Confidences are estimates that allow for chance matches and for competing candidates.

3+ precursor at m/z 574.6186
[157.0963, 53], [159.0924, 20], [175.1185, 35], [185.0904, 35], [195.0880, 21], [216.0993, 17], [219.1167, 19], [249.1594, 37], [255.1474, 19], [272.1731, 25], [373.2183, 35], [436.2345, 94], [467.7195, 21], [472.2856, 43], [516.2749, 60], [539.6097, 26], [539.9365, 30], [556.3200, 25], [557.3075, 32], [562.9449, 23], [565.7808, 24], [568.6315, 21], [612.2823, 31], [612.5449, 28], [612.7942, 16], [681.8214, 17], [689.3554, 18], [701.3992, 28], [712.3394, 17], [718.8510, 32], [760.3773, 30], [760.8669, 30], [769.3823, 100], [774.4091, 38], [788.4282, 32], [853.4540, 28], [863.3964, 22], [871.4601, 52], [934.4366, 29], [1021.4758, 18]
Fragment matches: 175.12 y1 +R; 272.17 y2 +P; 373.22 y3 +T; 472.29 y4 +V; 701.40 y6 +QT; 788.43 y7 +S; 718.85 y12²⁺; 769.38 y13²⁺ +T; 185.09 b2 +SP; 863.40 b7; 934.44 b8 +A; 467.72 b8²⁺; 1021.48 b9 +S; 255.15 y2-NH3; 556.32 y5-NH3; 760.38 y13-H2O²⁺; 760.87 y13-NH3²⁺; 157.10 a2; 216.10 SQ internal
Assignment: SPTYREEASQTVTPR
Confidence in the match: 99%
Modifications: none | Calculated mass: 1720.8380 Da | Precursor error: -2.4 ppm | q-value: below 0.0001 | Observed mass: 1720.834 Da

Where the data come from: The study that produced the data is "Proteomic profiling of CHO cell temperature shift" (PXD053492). The analysed material came from Cricetulus griseus. Proteolytic enzyme: trypsin. Note that the data were acquired on Orbitrap Eclipse with HCD fragmentation.